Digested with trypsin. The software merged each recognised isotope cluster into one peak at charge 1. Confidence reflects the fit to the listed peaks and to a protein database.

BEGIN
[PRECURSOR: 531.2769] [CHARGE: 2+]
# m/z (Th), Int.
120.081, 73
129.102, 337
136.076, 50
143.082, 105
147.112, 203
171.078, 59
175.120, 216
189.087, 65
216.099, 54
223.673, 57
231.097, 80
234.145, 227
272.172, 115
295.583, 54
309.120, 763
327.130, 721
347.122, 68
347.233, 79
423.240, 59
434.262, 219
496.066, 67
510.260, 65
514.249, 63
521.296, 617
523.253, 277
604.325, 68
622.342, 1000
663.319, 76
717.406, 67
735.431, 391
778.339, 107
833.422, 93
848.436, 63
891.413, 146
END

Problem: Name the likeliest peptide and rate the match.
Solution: [-17.0265]-QSQLTSSLSK (confidence 99%)

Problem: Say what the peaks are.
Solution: 129.102: y1-H2O, 147.112: y1, 171.078: a2, 189.087: TS internal, 216.099: SQ internal, 234.145: y2, 309.120: b3-H2O, 327.130: b3, 347.233: y3, 423.240: y8-H2O²⁺, 434.262: y4, 521.296: y5, 523.253: b5-H2O, 604.325: y6-H2O, 622.342: y6, 717.406: y7-H2O, 735.431: y7